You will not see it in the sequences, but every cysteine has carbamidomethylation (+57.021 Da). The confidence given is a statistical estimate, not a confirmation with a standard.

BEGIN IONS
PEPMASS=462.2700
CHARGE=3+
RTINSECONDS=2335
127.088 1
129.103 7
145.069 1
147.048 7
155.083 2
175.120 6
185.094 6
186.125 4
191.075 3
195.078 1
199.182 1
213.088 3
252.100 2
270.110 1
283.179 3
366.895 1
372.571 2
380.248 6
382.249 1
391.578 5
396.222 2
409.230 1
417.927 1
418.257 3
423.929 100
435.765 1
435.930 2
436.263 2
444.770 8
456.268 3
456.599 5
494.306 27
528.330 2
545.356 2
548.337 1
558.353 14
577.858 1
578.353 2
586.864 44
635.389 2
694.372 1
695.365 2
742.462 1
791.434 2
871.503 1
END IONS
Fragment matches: 175.120 y1; 545.356 y4; 380.248 y6^2; 444.770 y7^2; 494.306 y8^2; 558.353 y9^2; 372.571 y9^3; 586.864 y10^2; 391.578 y10^3; 635.389 y11^2; 423.929 y11^3; 213.088 b2; 270.110 b3; 528.330 y4-NH3; 742.462 y6-NH3; 871.503 y7-NH3; 435.765 y7-H2O^2; 577.858 y10-H2O^2; 578.353 y10-NH3^2; 195.078 b2-H2O; 252.100 b3-H2O; 185.094 a2; 456.268 prec-H2O^3; 456.599 prec-NH3^3; 127.088 internal PG-CO; 155.083 internal PG; 186.125 internal GK; 283.179 internal PGK; 382.249 internal PGKV
Best hit: DPGKVETLTIRR - very high
Molecular formula: C59H105N19O19 | Precursor mass error: +3.4 ppm | Explained intensity: 88% | Bonds covered: 8 of 11 | From protein: Toll-like receptor 2 (TLR2, O60603) | Protein positions: 305-316 | Taxon: Homo sapiens | Neutral mass: 1383.788 Da | Order taken from the database: T7-L8, T9-R11

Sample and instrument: The sample under study is from Homo sapiens. Dissociation method: HCD.